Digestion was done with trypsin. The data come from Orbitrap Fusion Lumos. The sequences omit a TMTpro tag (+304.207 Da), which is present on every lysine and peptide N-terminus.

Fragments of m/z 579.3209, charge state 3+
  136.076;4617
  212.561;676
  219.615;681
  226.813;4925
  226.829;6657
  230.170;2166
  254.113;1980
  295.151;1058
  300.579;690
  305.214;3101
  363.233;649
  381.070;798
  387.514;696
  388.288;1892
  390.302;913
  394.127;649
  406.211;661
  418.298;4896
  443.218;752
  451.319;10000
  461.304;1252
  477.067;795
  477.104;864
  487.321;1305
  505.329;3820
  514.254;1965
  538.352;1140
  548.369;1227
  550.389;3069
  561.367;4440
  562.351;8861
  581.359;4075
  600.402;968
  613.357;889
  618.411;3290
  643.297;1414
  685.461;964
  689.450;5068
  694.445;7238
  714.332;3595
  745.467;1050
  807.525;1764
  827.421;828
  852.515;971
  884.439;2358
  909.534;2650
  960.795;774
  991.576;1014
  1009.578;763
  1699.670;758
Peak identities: {"136.08": "imm. Y", "295.15": "y2-17", "305.21": "intact tag", "390.30": "a1", "418.30": "b1", "443.22": "y3", "487.32": "b2-18", "505.33": "b2", "514.25": "y4", "600.40": "b3-18", "618.41": "b3", "643.30": "y5", "689.45": "b4", "714.33": "y6", "827.42": "y7", "852.52": "b5", "884.44": "y8", "909.53": "b6"}
Call: LSIAYGIAQ(+0.98)AMHR (0.99)
Mods: deamidation on Q9
Monoisotopic mass: 1734.9412 Da
Precursor mass error: -0.2 ppm
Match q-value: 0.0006
Precursor neutral mass: 1734.941 Da
Order taken from the database: M11-R13